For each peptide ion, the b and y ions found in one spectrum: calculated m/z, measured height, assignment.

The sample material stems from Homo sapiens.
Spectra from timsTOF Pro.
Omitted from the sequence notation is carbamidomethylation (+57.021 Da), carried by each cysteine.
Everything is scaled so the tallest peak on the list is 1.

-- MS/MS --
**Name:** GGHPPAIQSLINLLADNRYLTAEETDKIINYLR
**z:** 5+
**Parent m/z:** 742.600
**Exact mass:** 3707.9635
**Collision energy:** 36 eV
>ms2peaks
315.672/0.699 "b7++"
379.701/0.788 "b8++"
423.217/1.000 "b9++"
479.759/0.616 "b10++"
517.252/0.301 "b6+"
565.309/0.425 "y4+"
630.336/0.555 "b7+"
678.393/0.247 "y5+"
697.370/0.438 "y11++"
758.394/0.384 "b8+"
791.477/0.308 "y6+"
799.438/0.294 "b16++"
845.426/0.459 "b9+"
919.572/0.082 "y7+"
958.510/0.349 "b10+"
1034.599/0.308 "y8+"
1135.647/0.253 "y9+"
1149.590/0.507 "y19++"
1158.627/0.370 "b22++"
1185.637/0.253 "b12+"
1262.674/0.596 "y21++"
1264.690/0.665 "y10+"
1393.732/0.425 "y11+"

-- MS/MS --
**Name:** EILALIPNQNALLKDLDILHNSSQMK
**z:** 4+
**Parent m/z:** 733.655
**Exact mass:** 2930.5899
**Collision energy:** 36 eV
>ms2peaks
356.218/1.000 "b3+"
427.255/0.708 "b4+"
472.735/0.805 "y8++"
529.277/0.569 "y9++"
540.339/0.358 "b5+"
653.423/0.545 "b6+"
694.319/0.512 "y6+"
764.893/0.715 "y13++"
831.378/0.455 "y7+"
970.517/0.431 "y17++"
1140.094/0.846 "y20++"
1172.573/0.439 "y10+"
1528.779/0.504 "y13+"

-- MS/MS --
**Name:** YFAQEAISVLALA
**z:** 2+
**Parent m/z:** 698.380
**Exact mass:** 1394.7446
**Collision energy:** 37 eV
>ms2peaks
203.139/0.102 "y2+"
311.139/1.000 "b2+"
382.176/0.659 "b3+"
639.277/0.636 "b5+"
710.314/0.864 "b6+"
823.398/0.773 "b7+"
886.524/0.102 "y9+"
910.430/0.534 "b8+"
1009.499/0.830 "b9+"
1122.583/0.614 "b10+"
1193.620/0.273 "b11+"